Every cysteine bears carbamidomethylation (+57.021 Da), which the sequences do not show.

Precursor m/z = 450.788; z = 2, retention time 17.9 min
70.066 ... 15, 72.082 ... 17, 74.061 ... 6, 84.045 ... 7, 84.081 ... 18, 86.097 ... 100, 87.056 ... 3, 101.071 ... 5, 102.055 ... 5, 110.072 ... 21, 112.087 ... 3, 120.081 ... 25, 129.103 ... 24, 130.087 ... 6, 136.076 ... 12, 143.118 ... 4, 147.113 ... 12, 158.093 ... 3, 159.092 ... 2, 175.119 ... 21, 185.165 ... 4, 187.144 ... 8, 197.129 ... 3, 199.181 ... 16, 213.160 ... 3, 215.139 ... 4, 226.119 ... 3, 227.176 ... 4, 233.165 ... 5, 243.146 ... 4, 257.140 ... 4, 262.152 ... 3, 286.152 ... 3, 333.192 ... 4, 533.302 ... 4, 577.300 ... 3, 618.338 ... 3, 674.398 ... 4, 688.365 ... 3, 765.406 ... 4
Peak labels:
immonium L/I	86.10
y1-H2O	129.10
immonium K-NH3	84.08
immonium V	72.08
a2	199.18
y1	147.11
y1-NH3	130.09
y5	674.40
b2	227.18
NK internal	243.15
y2	333.19
immonium N	87.06
immonium W	159.09
Proposed sequence: LLNKVWK, probability 0.80; other, probability 0.20

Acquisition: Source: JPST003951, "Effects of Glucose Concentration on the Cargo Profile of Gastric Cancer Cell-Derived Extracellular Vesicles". Origin (species): Mus musculus. Sample details: strain: GAN-KP gastric cancer cells; material: extracellular vesicles from conditioned medium. The digestion used trypsin. The instrument used was Q Exactive.